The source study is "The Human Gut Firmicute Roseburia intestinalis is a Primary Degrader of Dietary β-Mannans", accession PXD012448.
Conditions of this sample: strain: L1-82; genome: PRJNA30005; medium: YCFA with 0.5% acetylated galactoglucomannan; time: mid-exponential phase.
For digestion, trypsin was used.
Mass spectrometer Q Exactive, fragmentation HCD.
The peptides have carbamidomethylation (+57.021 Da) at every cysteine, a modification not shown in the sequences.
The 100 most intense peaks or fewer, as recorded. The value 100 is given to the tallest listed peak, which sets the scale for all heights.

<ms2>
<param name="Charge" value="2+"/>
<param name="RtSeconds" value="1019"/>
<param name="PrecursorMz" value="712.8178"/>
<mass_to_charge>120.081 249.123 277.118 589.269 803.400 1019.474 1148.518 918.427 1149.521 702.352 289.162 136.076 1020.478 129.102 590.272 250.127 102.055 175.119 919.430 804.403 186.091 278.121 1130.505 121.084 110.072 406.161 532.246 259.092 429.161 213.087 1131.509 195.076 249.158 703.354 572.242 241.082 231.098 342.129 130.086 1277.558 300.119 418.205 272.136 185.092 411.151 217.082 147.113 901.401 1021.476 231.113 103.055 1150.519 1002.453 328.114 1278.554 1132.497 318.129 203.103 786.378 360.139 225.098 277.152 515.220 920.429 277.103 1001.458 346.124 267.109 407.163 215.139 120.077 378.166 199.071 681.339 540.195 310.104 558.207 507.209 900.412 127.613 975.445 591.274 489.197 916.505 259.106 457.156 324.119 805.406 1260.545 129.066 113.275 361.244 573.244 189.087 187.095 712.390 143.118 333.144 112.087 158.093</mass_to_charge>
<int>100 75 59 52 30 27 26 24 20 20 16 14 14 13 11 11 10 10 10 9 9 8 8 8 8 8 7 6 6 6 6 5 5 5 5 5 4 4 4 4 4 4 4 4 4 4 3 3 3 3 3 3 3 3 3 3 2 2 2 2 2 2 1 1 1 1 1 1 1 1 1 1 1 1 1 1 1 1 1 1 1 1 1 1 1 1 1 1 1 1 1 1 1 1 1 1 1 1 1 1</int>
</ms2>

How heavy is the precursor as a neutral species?
In daltons, 1423.621, from (m/z − 1.00728) × 2.

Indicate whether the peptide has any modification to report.
Nope.

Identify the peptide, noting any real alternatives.
1. FEETDTLGNENR, probability 99%

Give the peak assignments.
175.119  y(1) +R
289.162  y(2) +N
418.205  y(3) +E
532.246  y(4) +N
589.269  y(5) +G
702.352  y(6) +L
803.400  y(7) +T
918.427  y(8) +D
1019.474  y(9) +T
1148.518  y(10) +E
1277.558  y(11) +E
277.118  b(2) +FE
406.161  b(3) +E
507.209  b(4) +T
158.093  y(1)-NH3
272.136  y(2)-NH3
515.220  y(4)-NH3
572.242  y(5)-NH3
786.378  y(7)-NH3
900.412  y(8)-H2O
901.401  y(8)-NH3
1001.458  y(9)-H2O
1002.453  y(9)-NH3
1130.505  y(10)-H2O
259.106  b(2)-H2O
489.197  b(4)-H2O
249.123  a(2)
378.166  a(3)
189.087  internal TD-CO
199.071  internal TD-H2O
203.103  internal ET-CO
213.087  internal ET-H2O
215.139  internal TL
217.082  internal TD
231.098  internal ET
241.082  internal EE-H2O
259.092  internal EE
300.119  internal TDT-H2O
318.129  internal TDT
328.114  internal ETD-H2O
342.129  internal EET-H2O
346.124  internal ETD
360.139  internal EET
102.055  imm(E)
112.087  imm(R-NH3)
120.081  imm(F)
121.084  imm(F) isotope
250.127  a(2) isotope
278.121  b(2) isotope
407.163  b(3) isotope
573.244  y(5)-NH3 isotope
590.272  y(5) isotope
591.274  y(5) 2nd isotope
703.354  y(6) isotope
804.403  y(7) isotope
805.406  y(7) 2nd isotope
919.430  y(8) isotope
920.429  y(8) 2nd isotope
1020.478  y(9) isotope
1021.476  y(9) 2nd isotope
1131.509  y(10)-H2O isotope
1149.521  y(10) isotope
1150.519  y(10) 2nd isotope
1278.554  y(11) isotope

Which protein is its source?
dUTP diphosphatase (dut, C7GGC8), residues 126 to 137.

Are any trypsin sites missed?
None present.

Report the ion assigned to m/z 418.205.
It is y(3) at m/z 418.205: the last 3 residues (ENR), charge 1+.